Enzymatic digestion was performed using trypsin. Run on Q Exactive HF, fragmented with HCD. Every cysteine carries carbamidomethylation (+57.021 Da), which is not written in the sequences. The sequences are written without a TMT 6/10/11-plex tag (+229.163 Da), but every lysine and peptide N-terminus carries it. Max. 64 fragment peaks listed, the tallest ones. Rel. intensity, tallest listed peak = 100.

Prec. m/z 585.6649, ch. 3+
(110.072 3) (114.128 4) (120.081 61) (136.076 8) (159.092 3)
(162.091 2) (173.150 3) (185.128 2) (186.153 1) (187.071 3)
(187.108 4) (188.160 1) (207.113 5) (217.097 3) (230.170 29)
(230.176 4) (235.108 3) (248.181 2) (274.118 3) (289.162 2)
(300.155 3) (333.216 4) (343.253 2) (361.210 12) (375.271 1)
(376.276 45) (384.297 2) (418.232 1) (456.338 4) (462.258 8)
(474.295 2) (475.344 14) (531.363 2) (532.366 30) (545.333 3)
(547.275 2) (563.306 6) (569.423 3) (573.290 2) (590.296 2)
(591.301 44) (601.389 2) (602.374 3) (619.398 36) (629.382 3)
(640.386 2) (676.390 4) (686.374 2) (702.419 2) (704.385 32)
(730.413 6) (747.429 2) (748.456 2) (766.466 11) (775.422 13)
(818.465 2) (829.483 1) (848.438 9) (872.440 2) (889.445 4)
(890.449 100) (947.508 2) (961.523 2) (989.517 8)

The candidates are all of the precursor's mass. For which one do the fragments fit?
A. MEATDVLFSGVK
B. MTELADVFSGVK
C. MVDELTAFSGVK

Candidate B: MTELADVFSGVK.

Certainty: near certain, 99%
Peak identities: imm. F (120.08), internal LA (185.13), internal AD (187.07), internal FS-CO (207.11), internal FS-H2O (217.10), tag ion (230.17), internal FS (235.11), internal LAD (300.16), a1 (333.22), b1 (361.21), y1 (376.28), b2 (462.26), y2 (475.34), y3 (532.37), a3 (563.31), b3-H2O (573.29), b3 (591.30), y4-H2O (601.39), y4-NH3 (602.37), y4 (619.40), a4 (676.39), b4-H2O (686.37), b4 (704.39), a5 (747.43), y5-H2O (748.46), y5 (766.47), b5 (775.42), b6-H2O (872.44), b6 (890.45), a7 (961.52), b7 (989.52)